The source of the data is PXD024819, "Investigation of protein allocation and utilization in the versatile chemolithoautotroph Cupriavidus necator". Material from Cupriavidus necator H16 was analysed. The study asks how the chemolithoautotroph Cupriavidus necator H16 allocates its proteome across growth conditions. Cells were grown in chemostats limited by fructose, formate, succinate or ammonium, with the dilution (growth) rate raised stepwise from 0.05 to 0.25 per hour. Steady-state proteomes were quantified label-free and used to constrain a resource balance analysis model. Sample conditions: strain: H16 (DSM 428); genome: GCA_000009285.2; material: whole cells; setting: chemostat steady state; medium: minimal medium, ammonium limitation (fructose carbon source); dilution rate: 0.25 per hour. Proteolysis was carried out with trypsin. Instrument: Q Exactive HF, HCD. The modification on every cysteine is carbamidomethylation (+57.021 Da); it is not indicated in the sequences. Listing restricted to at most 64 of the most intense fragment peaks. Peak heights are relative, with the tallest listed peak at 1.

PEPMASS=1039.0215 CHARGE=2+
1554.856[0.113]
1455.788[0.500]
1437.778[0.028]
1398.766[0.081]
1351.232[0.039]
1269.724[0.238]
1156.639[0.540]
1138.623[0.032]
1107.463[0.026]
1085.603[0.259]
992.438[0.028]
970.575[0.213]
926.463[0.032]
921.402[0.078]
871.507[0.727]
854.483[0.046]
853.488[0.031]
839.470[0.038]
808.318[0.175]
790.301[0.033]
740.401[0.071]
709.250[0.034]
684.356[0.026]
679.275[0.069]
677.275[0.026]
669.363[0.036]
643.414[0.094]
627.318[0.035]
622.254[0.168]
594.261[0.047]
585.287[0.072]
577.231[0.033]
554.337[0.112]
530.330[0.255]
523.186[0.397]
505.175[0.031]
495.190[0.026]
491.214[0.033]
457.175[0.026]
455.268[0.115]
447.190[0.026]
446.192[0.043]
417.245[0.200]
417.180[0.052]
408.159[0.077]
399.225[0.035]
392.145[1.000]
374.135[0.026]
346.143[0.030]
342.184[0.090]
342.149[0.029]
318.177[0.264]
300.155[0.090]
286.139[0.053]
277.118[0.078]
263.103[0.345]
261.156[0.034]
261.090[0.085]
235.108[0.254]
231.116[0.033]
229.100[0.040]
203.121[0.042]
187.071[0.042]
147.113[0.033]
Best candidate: DFEMVGEIADVPMILVGNK
Certainty: very high
PTMs: none | Calculated mass: 2076.0271 Da | Mass error: +0.6 ppm | Bond coverage: 16 of 18 | Protein match: Probable extra-cytoplasmic solute receptor (H16_A0198, Q0KF71) | Neutral mass: 2076.028 Da
Ion assignments: 147.11 [y(1)]; 187.07 [internal GE]; 203.12 [internal MV-CO]; 229.10 [internal PM]; 231.12 [internal MV]; 235.11 [a(2)]; 261.09 [internal EM]; 261.16 [y(2)]; 263.10 [b(2)]; 277.12 [internal FE]; 286.14 [internal VGE]; 300.16 [internal GEI]; 318.18 [y(3)]; 342.18 [internal PMI]; 374.14 [b(3)-H2O]; 392.15 [b(3)]; 399.23 [internal VGEI]; 408.16 [internal FEM]; 417.18 [internal EMVG]; 417.25 [y(4)]; 455.27 [internal PMIL]; 495.19 [a(4)]; 505.18 [b(4)-H2O]; 523.19 [b(4)]; 530.33 [y(5)]; 554.34 [internal PMILV]; 594.26 [a(5)]; 622.25 [b(5)]; 643.41 [y(6)]; 679.28 [b(6)]; 790.30 [b(7)-H2O]; 808.32 [b(7)]; 854.48 [y(8)-NH3]; 871.51 [y(8)]; 921.40 [b(8)]; 970.58 [y(9)]; 992.44 [b(9)]; 1085.60 [y(10)]; 1107.46 [b(10)]; 1138.62 [y(11)-H2O]; 1156.64 [y(11)]; 1269.72 [y(12)]; 1398.77 [y(13)]; 1437.78 [y(14)-H2O]; 1455.79 [y(14)]; 1554.86 [y(15)]